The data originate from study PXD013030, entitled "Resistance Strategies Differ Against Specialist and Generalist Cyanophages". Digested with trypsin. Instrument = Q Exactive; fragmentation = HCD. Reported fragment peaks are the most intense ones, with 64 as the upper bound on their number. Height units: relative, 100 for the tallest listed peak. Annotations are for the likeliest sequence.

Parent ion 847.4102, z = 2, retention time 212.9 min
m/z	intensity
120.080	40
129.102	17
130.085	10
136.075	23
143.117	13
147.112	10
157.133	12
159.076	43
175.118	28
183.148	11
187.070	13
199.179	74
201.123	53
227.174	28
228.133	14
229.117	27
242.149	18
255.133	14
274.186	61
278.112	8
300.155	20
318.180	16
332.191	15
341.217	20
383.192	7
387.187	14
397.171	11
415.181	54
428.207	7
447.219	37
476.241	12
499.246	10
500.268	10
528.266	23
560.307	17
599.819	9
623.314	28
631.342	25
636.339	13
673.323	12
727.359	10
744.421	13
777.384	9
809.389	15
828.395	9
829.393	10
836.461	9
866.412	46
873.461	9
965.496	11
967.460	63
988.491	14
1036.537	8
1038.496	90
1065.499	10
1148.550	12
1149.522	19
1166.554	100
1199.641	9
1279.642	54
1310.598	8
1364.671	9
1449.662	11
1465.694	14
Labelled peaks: 175.118: y1, 274.186: y2, 476.241: y4, 623.314: y5, 809.389: y6, 866.412: y7, 967.460: y8, 1038.496: y9, 1166.554: y10, 1279.642: y11, 1465.694: y13, 229.117: b2, 415.181: b4, 528.266: b5, 727.359: b7, 1148.550: y10-18, 1149.522: y10-17, 397.171: b4-18, 201.123: a2, 387.187: a4, 500.268: a5, 159.076: internal TG, 187.070: internal N(deam)A, 242.149: internal IQ, 300.155: internal LN(deam)A, 120.080: imm F
Hits:
- DLN(deam)AIQATGWFSDVR	0.98
Modifications: deamidation on N3
Chemical formula: C75H112N20O25
Calculated monoisotopic mass: 1692.8107 Da
Precursor error: -2.9 ppm
Backbone bonds with an ion: 11 of 14
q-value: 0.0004
Order not fixed by the main ion series: D1-L2, N3-A4, S12-D13